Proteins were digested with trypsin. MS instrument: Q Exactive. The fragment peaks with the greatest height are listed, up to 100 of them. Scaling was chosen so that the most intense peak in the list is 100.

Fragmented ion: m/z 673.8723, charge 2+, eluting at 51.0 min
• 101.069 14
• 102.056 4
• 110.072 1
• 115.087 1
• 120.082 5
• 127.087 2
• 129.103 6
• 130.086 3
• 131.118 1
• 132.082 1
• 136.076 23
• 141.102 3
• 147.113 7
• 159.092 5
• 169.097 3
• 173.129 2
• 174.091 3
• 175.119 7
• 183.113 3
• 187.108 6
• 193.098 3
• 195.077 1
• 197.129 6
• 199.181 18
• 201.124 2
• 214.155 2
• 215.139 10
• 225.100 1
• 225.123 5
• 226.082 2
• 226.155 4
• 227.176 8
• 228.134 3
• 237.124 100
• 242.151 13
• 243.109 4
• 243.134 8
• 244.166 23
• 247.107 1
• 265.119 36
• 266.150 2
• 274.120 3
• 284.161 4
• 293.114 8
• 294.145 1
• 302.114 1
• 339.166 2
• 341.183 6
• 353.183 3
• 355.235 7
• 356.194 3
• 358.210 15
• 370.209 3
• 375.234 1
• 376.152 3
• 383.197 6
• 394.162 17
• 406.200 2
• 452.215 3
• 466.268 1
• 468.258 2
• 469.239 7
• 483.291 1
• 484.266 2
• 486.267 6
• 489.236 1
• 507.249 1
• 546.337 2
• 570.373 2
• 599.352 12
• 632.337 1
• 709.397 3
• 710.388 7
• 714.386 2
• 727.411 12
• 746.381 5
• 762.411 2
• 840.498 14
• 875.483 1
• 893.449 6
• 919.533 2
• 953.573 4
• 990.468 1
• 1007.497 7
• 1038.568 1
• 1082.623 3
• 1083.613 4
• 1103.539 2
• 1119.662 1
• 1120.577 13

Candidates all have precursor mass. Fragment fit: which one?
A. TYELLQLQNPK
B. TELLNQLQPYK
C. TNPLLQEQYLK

Selected: A, TYELLQLQNPK. b and y ions with a match: 12 for A, 1 for B and 1 for C.

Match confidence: confident
Fragment annotation:
147.113 → y1
244.166 → y2
358.210 → y3
486.267 → y4
599.352 → y5
727.411 → y6
840.498 → y7
953.573 → y8
1082.623 → y9
265.119 → b2
394.162 → b3
507.249 → b4
129.103 → y1-H2O
130.086 → y1-NH3
226.155 → y2-H2O
341.183 → y3-NH3
468.258 → y4-H2O
469.239 → y4-NH3
710.388 → y6-NH3
247.107 → b2-H2O
376.152 → b3-H2O
489.236 → b4-H2O
237.124 → a2
214.155 → int(LQ-CO)
215.139 → int(EL-CO)
225.123 → int(EL-H2O)
242.151 → int(LQ)
243.109 → int(QN)
243.134 → int(EL)
293.114 → int(YE)
355.235 → int(LLQ)
356.194 → int(LQN)
370.209 → int(QLQ)
406.200 → int(YEL)
483.291 → int(LQLQ)
102.056 → imm(E)
136.076 → imm(Y)
Likely interfering peptide: IILNFNQETVR, 2+, precursor 673.88. Ions: y1 175.119, b2 227.176, y3 375.234, y5 632.337, y6 746.381, y7 893.449, y8 1007.497, y9 1120.577